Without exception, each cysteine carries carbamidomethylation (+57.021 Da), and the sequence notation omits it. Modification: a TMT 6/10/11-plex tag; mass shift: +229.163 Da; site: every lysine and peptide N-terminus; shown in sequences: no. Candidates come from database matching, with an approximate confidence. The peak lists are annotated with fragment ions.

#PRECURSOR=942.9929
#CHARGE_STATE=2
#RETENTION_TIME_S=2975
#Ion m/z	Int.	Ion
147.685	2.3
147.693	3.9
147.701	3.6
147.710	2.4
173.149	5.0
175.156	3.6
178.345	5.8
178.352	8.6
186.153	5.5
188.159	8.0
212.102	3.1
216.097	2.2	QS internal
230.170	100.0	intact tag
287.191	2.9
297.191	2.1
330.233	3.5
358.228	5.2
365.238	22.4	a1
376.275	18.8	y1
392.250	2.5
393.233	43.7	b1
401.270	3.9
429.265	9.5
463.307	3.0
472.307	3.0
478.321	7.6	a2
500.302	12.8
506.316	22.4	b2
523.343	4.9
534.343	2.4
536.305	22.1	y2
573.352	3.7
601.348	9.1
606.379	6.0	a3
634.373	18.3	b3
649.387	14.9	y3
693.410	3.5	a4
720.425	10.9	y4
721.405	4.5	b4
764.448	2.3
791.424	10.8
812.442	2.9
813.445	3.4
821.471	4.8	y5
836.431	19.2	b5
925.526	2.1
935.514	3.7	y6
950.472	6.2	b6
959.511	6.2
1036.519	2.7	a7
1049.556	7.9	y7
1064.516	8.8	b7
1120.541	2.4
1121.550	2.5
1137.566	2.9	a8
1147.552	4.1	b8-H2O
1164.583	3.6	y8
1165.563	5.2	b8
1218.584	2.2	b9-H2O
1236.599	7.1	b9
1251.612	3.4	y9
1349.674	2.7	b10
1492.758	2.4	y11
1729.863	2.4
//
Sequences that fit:
#1 YLQSDNNTALCK - very high
Modified residues: only the fixed ones; Calculated monoisotopic mass: 1883.9817 Da; Intensity explained: 71%; Backbone bonds with an ion: 11 of 11; Precursor neutral mass: 1883.971 Da; Residues the ladder does not order: none

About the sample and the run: Organisms in this study: Homo sapiens and Mus musculus. Conditions of this sample: material: patient-derived xenograft tumor; clinical group: ER-positive breast cancer; fraction: 04. Proteolysis was carried out with trypsin. The mass spectrometer used was LTQ Orbitrap, with HCD as the fragmentation method.